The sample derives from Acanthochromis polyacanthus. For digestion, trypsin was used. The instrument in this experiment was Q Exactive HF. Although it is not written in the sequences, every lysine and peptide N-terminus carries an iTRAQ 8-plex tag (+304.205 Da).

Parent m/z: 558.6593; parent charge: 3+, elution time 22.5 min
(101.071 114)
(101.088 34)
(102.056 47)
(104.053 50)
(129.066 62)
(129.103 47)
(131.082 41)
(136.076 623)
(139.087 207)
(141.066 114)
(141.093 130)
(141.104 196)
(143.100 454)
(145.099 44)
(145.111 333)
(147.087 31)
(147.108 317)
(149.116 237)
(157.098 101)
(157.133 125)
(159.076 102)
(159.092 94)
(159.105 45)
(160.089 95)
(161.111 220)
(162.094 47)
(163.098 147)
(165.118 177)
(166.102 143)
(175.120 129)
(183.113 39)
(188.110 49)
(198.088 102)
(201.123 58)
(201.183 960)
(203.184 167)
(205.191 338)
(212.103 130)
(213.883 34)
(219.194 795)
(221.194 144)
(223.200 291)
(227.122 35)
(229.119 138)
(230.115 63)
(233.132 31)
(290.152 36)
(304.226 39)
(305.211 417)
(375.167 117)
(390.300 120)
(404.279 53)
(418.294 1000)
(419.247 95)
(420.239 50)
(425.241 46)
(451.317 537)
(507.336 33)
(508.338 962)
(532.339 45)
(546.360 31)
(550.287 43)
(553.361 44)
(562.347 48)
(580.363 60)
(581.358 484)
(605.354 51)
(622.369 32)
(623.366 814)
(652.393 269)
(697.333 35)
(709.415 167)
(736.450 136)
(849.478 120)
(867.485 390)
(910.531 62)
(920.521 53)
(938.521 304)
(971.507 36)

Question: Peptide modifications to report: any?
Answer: The answer is no.

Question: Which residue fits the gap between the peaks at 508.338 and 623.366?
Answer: Delta = 115.028; match: aspartate (D) (residue mass 115.027).

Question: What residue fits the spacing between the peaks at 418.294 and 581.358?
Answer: gap=163.064; residue=tyrosine (Y); residue mass=163.063

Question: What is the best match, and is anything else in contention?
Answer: IYAGTGALDGK - 0.99

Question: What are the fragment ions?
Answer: 101.071: int AG-CO, 129.066: int AG, 131.082: int GT-CO, 136.076: Imm-Y, 141.066: int GT-H2O, 159.076: int GT, 201.123: int LD-CO, 212.103: int AGT-H2O, 229.119: int LD, 230.115: int AGT, 305.211: tag ion, 390.300: a1, 418.294: b1, 451.317: y1, 508.338: y2, 553.361: a2, 581.358: b2, 605.354: y3-H2O, 623.366: y3, 652.393: b3, 709.415: b4, 736.450: y4, 849.478: b6-H2O, 867.485: b6, 910.531: a7, 938.521: b7

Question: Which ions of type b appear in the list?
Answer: b1, b2, b3, b4, b6 and b7.

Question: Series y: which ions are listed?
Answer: y1, y2, y3 and y4.

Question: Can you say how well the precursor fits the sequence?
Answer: The calculated value is m/z 558.6609, and the resulting error is -2.9 ppm.